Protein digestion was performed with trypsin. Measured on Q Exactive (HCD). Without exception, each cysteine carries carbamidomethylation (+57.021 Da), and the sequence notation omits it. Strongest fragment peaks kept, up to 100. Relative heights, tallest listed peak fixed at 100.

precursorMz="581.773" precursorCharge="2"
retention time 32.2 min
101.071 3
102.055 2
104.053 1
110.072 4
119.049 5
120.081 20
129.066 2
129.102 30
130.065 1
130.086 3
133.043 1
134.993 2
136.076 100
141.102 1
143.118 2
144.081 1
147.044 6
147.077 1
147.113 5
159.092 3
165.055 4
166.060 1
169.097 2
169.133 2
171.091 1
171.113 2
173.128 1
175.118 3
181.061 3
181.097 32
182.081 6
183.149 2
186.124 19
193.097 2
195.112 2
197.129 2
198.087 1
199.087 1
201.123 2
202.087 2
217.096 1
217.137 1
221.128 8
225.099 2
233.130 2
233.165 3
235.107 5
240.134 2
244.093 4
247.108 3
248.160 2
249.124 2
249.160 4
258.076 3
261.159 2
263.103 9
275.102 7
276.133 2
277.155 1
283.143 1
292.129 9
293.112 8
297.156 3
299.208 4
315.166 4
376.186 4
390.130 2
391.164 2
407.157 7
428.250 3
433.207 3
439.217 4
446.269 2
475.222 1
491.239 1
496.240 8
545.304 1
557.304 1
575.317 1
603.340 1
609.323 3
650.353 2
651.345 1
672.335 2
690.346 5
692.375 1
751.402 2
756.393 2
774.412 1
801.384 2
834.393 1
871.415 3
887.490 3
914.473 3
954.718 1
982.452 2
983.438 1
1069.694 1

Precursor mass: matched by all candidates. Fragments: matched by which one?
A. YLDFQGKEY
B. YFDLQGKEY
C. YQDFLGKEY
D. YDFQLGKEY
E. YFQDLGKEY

C
Ion matches (b and y): 5 for A, 4 for B, 9 for C, 5 for D and 5 for E.

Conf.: 99%
Ion assignments: y1 182.08, y3 439.22, y4 496.24, y5 609.32, y6 756.39, y7 871.42, b2 292.13, b3 407.16, b8^2 491.24, y2-H2O 293.11, y8-NH3 982.45, b2-NH3 275.10, b3-NH3 390.13, int LG-CO 143.12, int LG 171.11, int GK 186.12, int FL-CO 233.17, int DF-CO 235.11, int QD 244.09, int FL 261.16, int DF 263.10, int GKE-H2O 297.16, int LGK 299.21, int GKE 315.17, int DFL 376.19, int QDF 391.16, int LGKE 428.25, int DFLG 433.21, Imm-Q 101.07, Imm-E 102.06, Imm-F 120.08, Imm-Y 136.08